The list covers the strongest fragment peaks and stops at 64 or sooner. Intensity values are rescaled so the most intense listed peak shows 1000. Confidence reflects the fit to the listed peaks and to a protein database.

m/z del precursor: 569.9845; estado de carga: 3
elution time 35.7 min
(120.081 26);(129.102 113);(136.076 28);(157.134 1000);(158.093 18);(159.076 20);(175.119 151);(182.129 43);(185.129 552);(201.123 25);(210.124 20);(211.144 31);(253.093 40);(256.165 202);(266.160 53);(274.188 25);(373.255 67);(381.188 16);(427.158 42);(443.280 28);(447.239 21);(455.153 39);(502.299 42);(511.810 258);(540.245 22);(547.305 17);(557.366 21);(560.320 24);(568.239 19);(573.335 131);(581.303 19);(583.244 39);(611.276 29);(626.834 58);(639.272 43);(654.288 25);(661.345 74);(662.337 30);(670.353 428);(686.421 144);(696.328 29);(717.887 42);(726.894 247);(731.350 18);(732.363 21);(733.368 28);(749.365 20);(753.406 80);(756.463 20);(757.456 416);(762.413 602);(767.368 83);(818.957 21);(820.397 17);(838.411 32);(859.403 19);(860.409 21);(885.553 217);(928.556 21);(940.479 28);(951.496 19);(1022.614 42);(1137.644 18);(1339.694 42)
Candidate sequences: {"ALAISDDHKALAEVVR": 0.99}
Elemental formula: C74H126N22O24
Matched intensity: 84%
Bonds covered: 15 of 15
Source protein: Acyl-CoA dehydrogenase (FRAAL3976, Q0RIP9)
Species: Frankia alni
Order not fixed by the main ion series: none
Fragment matches:
157.13,a2
158.09,y1-17
175.12,y1
185.13,b2
201.12,int IS
253.09,int DH
256.17,b3
266.16,int HK
274.19,y2
373.26,y3
381.19,int DHK
443.28,y8(2+)
455.15,int SDDH
502.30,y4
511.81,y9(2+)
560.32,y10-18(2+)
573.34,y5
626.83,y11(2+)
661.35,y12-18(2+)
670.35,y12(2+)
686.42,y6
717.89,b14(2+)
726.89,y13(2+)
753.41,y14-18(2+)
757.46,y7
762.41,y14(2+)
818.96,y15(2+)
885.55,y8
951.50,b9
1022.61,y9
1137.64,y10
1339.69,y12

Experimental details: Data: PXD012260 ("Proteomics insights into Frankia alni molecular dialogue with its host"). Species sampled: Frankia alni ACN14a. Digestion protease: trypsin. MS used: Q Exactive.